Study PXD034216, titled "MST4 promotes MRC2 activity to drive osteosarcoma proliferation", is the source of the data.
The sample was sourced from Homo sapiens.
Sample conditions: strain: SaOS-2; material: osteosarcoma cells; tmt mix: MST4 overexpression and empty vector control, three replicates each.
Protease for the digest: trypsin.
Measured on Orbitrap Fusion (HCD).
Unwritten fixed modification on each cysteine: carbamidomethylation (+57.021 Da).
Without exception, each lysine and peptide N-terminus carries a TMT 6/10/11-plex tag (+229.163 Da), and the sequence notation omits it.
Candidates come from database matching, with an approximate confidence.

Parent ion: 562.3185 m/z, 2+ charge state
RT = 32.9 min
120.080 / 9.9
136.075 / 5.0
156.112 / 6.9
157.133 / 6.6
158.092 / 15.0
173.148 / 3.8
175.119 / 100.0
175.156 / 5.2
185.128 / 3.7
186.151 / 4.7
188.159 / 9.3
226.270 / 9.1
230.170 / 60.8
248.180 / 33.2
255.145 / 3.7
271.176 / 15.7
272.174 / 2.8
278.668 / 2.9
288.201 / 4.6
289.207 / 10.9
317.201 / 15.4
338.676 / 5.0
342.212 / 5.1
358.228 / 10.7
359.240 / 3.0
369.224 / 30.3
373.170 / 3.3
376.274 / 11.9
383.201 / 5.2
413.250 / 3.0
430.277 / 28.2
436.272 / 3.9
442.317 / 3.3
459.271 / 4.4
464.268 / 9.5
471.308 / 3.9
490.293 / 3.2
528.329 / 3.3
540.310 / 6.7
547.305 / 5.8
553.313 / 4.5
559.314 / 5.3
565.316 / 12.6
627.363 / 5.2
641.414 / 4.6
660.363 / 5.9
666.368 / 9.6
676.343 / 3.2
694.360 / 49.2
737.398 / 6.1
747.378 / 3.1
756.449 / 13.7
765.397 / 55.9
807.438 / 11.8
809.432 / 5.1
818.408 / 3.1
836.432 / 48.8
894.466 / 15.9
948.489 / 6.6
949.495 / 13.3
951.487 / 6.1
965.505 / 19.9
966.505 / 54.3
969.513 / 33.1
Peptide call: SFTEAAIR
How sure: 99%
Also possible: none
PTMs: only the fixed ones
Calculated monoisotopic mass: 1122.6236 Da
Precursor mass error: -1.0 ppm
Matched intensity: 59%
Bond coverage: 7 of 7
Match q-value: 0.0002
Source protein: Afadin- and alpha-actinin-binding protein (SSX2IP, Q9Y2D8)
Peak identities: 175.119 [y1] | 288.201 [y2] | 359.240 [y3] | 430.277 [y4] | 559.314 [y5] | 660.363 [y6] | 807.438 [y7] | 317.201 [b1] | 464.268 [b2] | 565.316 [b3] | 694.360 [b4] | 765.397 [b5] | 836.432 [b6] | 158.092 [y1-NH3] | 271.176 [y2-NH3] | 342.212 [y3-NH3] | 413.250 [y4-NH3] | 547.305 [b3-H2O] | 676.343 [b4-H2O] | 747.378 [b5-H2O] | 289.207 [a1] | 436.272 [a2] | 666.368 [a4] | 737.398 [a5] | 553.313 [p-H2O 2+] | 157.133 [int(AI-CO)] | 185.128 [int(AI)] | 373.170 [int(TEAA)] | 120.080 [Imm-F] | 230.170 [whole tag]